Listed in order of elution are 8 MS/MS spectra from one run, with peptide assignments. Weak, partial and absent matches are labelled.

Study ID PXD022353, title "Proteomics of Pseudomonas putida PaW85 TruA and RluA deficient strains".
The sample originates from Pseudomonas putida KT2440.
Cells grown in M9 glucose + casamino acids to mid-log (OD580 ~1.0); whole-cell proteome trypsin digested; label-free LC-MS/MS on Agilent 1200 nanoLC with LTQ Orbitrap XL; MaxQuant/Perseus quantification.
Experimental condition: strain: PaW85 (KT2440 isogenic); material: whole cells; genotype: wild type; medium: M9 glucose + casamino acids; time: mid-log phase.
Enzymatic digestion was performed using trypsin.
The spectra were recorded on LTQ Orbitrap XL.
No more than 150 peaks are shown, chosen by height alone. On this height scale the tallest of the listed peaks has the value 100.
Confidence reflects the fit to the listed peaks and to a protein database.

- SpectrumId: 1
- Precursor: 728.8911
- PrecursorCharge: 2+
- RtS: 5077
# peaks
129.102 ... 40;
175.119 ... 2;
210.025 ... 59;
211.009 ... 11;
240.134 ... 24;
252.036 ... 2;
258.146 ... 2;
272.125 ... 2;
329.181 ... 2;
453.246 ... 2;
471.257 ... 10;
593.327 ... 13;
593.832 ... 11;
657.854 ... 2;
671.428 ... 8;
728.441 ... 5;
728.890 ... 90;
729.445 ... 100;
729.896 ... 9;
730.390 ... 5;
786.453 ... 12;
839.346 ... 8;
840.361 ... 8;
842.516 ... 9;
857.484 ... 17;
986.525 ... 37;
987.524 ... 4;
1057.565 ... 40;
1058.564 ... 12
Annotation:
- y7, 671.428
- y8 +D, 786.453
- y9 +A, 857.484
- y10 +E, 986.525
- y11 +A, 1057.565
- y12^2 +K, 593.327
- y13^2 +E, 657.854
- b3 +AAE, 272.125
- b5 +KA, 471.257
- b5-H2O, 453.246
- b9-NH3, 840.361
- precursor^2, 728.890
- EK-H2O internal, 240.134
- EK internal, 258.146
- AEK internal, 329.181
- y12^2 M+1, 593.832
- y10 M+1, 987.524
- y11 M+1, 1058.564
Proposed peptide: AAEKAEADAALIARG, 99%
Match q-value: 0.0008; Protein match: 4-hydroxy-3-methylbut-2-en-1-yl diphosphate synthase (flavodoxin) (ispG, Q88PJ7); Organism: Pseudomonas putida

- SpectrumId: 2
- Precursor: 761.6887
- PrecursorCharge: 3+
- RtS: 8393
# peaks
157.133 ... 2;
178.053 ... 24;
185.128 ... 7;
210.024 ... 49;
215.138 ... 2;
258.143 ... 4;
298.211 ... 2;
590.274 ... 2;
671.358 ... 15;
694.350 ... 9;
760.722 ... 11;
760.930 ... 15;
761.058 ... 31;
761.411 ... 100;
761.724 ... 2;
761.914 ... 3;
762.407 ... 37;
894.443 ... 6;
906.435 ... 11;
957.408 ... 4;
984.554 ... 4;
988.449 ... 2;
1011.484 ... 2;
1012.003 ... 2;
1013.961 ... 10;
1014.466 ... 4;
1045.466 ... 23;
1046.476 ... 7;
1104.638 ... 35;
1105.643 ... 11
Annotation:
- y3 +PAA, 258.143
- y6 +WRA, 671.358
- y9 +SDD, 988.449
- y10 +G, 1045.466
- b2 +IT, 215.138
- b8, 894.443
- y10 M+1, 1046.476
Proposed peptide: ITWAHDVANTEGSDDWRAPAA, 90%
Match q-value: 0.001

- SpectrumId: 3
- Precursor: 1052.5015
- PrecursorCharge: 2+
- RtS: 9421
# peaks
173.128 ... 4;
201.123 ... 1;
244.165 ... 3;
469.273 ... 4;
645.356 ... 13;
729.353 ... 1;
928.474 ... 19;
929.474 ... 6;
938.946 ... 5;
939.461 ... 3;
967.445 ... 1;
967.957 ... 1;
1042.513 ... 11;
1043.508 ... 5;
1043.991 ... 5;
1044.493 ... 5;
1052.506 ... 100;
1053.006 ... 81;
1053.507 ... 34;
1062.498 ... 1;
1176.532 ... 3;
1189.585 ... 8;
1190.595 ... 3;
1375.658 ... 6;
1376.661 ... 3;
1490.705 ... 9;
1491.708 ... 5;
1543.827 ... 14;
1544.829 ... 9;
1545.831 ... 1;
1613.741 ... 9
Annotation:
- y5, 645.356
- y8 +PAD, 928.474
- y9 +N, 1042.513
- y10 +F, 1189.585
- y11 +W, 1375.658
- y12 +D, 1490.705
- y17^2, 967.445
- b8, 729.353
- b10 +WF, 1062.498
- b11 +N, 1176.532
- precursor-NH3^2, 1043.991
- precursor^2, 1052.506
- y8 M+1, 929.474
- y9 M+1, 1043.508
- precursor-NH3^2 M+1, 1044.493
- precursor^2 M+1, 1053.006
- precursor^2 M+2, 1053.507
- y10 M+1, 1190.595
- y11 M+1, 1376.661
- y12 M+1, 1491.708
Proposed peptide: VASNGGKDWFNPADVEIER, 45%; else VASNGGKDWFNPADVELER, 45%

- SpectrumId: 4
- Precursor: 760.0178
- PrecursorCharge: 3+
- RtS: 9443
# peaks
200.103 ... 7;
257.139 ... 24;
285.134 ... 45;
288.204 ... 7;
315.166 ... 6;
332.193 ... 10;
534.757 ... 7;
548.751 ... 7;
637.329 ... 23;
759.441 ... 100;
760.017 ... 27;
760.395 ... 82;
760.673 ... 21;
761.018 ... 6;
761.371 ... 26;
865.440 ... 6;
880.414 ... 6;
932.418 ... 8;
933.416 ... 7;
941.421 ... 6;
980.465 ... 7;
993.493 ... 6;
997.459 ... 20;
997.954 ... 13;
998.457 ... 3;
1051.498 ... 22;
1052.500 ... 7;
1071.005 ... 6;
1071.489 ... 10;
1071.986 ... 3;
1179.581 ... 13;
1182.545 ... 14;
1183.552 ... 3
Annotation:
- y2 +LR, 288.204
- y5 +YGE, 637.329
- y7 +LD, 865.440
- y8 +D, 980.465
- y9 +A, 1051.498
- y10 +M, 1182.545
- y17^2, 997.459
- b2 +HF, 285.134
- b9^2, 548.751
- b8-H2O, 941.421
- a2, 257.139
- precursor^3, 760.017
- LNS internal, 315.166
- y17^2 M+1, 997.954
- y17^2 M+2, 998.457
- y9 M+1, 1052.500
- y10 M+1, 1183.552
Proposed peptide: HFLNSVC(+57.02)THMADLDYGELR, 90%
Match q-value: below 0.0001; Protein match: Probable ATP-binding protein YbiT (ybiT, Q88IR3); Organism: Pseudomonas putida

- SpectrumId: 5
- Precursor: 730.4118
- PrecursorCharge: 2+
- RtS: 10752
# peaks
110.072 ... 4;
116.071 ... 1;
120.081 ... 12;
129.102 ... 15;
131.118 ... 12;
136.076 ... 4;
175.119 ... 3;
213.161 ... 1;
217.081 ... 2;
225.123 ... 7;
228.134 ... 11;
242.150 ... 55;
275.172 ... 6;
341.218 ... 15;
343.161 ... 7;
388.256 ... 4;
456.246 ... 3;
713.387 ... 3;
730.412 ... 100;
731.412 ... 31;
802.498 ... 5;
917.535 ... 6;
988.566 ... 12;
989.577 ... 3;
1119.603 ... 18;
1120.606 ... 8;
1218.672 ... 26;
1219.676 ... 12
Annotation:
- y8, 802.498
- y9 +D, 917.535
- y10 +A, 988.566
- y11 +M, 1119.603
- y12 +V, 1218.672
- b2 +IQ, 242.150
- b3 +V, 341.218
- y1-H2O, 129.102
- b2-NH3, 225.123
- precursor^2, 730.412
- QV internal, 228.134
- y10 M+1, 989.577
- y11 M+1, 1120.606
- y12 M+1, 1219.676
Proposed peptide: IQVMADGLTTLGIK, 90%
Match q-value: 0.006; Protein match: 3-phosphoshikimate 1-carboxyvinyltransferase (aroA, Q88M05); Organism: Pseudomonas putida

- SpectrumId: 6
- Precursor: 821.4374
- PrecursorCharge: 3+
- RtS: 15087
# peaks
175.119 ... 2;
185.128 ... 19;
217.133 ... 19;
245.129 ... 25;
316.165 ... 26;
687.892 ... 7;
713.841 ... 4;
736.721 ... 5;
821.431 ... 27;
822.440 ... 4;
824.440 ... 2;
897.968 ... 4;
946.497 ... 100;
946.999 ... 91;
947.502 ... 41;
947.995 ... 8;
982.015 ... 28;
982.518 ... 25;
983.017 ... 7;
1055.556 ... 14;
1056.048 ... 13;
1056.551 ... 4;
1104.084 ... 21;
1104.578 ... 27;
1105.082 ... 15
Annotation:
- y1 +R, 175.119
- y11^2, 687.892
- y14^2 +TGD, 824.440
- y15^2 +F, 897.968
- y16^2 +P, 946.497
- y17^2 +A, 982.015
- y18^2 +F, 1055.556
- y19^2 +P, 1104.084
- b2 +LA, 185.128
- PF-CO internal, 217.133
- PF internal, 245.129
- APF internal, 316.165
- y16^2 M+1, 946.999
- y16^2 M+2, 947.502
- y17^2 M+1, 982.518
- y17^2 M+2, 983.017
- y18^2 M+1, 1056.048
- y18^2 M+2, 1056.551
- y19^2 M+1, 1104.578
- y19^2 M+2, 1105.082
Proposed peptide: LAAPFAPFTGDLAEFDRLEIIR, 90%
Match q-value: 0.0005; Protein match: TonB C-terminal domain-containing protein (PP_4994, Q88D34); Organism: Pseudomonas putida

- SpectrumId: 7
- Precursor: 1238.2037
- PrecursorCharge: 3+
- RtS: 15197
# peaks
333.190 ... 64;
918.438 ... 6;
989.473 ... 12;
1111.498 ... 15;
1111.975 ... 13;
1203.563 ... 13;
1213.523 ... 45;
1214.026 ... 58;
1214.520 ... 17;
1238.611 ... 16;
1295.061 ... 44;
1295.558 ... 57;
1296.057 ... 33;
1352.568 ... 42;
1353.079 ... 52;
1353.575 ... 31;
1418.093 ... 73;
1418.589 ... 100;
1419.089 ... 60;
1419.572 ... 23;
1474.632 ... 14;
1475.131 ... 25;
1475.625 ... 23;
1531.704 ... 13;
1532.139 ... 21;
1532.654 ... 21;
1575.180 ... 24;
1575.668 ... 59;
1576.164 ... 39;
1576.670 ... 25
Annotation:
- y2 +WK, 333.190
- y7, 918.438
- y8 +A, 989.473
- y10 +DV, 1203.563
- y21^2, 1213.523
- y22^2 +Y, 1295.061
- y23^2 +D, 1352.568
- y24^2 +M, 1418.093
- y25^2 +L, 1474.632
- y27^2 +SN, 1575.180
- b14-NH3, 1575.668
- y21^2 M+1, 1214.026
- y21^2 M+2, 1214.520
- y22^2 M+1, 1295.558
- y22^2 M+2, 1296.057
- y23^2 M+1, 1353.079
- y23^2 M+2, 1353.575
- y24^2 M+1, 1418.589
- y24^2 M+2, 1419.089
- y25^2 M+1, 1475.131
- y25^2 M+2, 1475.625
- b14-NH3 M+1, 1576.670
Proposed peptide: LSESFSNLMDYGFTADMEENLDDVAQGERDWK, 90%
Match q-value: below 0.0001; Protein match: DNA topoisomerase 1 (topA, Q88KZ9); Organism: Pseudomonas putida

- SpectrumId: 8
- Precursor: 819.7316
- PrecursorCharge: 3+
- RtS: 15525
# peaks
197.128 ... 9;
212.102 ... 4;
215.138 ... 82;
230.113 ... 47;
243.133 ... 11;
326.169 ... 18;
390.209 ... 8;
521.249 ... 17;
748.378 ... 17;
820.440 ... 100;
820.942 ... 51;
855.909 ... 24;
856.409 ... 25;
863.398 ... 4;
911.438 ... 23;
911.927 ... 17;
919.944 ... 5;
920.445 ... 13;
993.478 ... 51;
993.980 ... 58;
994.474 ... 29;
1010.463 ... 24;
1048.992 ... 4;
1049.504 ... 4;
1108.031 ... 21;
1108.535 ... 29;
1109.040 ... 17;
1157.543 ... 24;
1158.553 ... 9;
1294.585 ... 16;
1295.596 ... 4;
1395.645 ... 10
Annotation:
- y4, 390.209
- y5 +M, 521.249
- y7 +QV, 748.378
- y8 +D, 863.398
- y9 +F, 1010.463
- y10 +F, 1157.543
- y11 +H, 1294.585
- y12 +T, 1395.645
- y15^2 +TTL, 855.909
- y16^2 +Q, 919.944
- y17^2 +F, 993.478
- y19^2 +TQ, 1108.031
- b2 +EI, 243.133
- y16-NH3^2, 911.438
- y18-NH3^2, 1048.992
- b3-H2O, 326.169
- a2, 215.138
- TQ-H2O internal, 212.102
- TQ internal, 230.113
- y15^2 M+1, 856.409
- y17^2 M+1, 993.980
- y17^2 M+2, 994.474
- y19^2 M+1, 1108.535
- y19^2 M+2, 1109.040
- y10 M+1, 1158.553
- y11 M+1, 1295.596
Proposed peptide: EITQFQTTLTHFFDQVMGASR, 99%
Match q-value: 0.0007; Protein match: Adhesin (PP_0765, Q88PT3); Organism: Pseudomonas putida